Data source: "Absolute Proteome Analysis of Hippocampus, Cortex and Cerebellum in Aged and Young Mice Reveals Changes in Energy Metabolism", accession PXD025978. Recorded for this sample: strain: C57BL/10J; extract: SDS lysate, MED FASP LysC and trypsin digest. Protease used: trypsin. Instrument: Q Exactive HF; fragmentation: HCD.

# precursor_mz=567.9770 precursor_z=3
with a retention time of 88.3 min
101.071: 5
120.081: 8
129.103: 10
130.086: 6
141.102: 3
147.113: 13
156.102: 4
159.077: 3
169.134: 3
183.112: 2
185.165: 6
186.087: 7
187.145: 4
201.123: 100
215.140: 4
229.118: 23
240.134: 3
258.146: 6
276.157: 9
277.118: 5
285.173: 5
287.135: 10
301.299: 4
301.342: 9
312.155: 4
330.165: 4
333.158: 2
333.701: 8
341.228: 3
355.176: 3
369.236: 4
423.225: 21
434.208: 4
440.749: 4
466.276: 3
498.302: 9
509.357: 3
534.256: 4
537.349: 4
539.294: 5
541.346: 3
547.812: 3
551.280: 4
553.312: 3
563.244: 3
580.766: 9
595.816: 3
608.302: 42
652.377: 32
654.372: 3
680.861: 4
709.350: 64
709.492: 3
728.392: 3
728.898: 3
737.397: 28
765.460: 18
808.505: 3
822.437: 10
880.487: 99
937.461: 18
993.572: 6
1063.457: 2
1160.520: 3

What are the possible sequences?
DILRAPVDITGQFEK (prob. 99%)

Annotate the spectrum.
101.071 [imm. Q] | 120.081 [imm. F] | 129.103 [y1-H2O] | 130.086 [y1-NH3] | 147.113 [y1] | 159.077 [int(TG)] | 186.087 [int(GQ)] | 187.145 [int(IT-CO)] | 201.123 [a2] | 215.140 [int(IT)] | 229.118 [b2] | 258.146 [y2-H2O] | 276.157 [y2] | 277.118 [int(FE)] | 285.173 [b5(2+)] | 287.135 [int(TGQ)] | 312.155 [int(PVD)] | 330.165 [int(DIT)] | 333.158 [int(GQF)] | 333.701 [b6(2+)] | 341.228 [int(LRA)] | 355.176 [y6(2+)] | 423.225 [y3] | 440.749 [b8(2+)] | 498.302 [b4] | 534.256 [y4-NH3] | 539.294 [b10-NH3(2+)] | 547.812 [b10(2+)] | 551.280 [y4] | 608.302 [y5] | 680.861 [y12(2+)] | 709.350 [y6] | 728.392 [y13-H2O(2+)] | 728.898 [y13-NH3(2+)] | 737.397 [y13(2+)] | 765.460 [b7] | 822.437 [y7] | 880.487 [b8] | 937.461 [y8] | 993.572 [b9]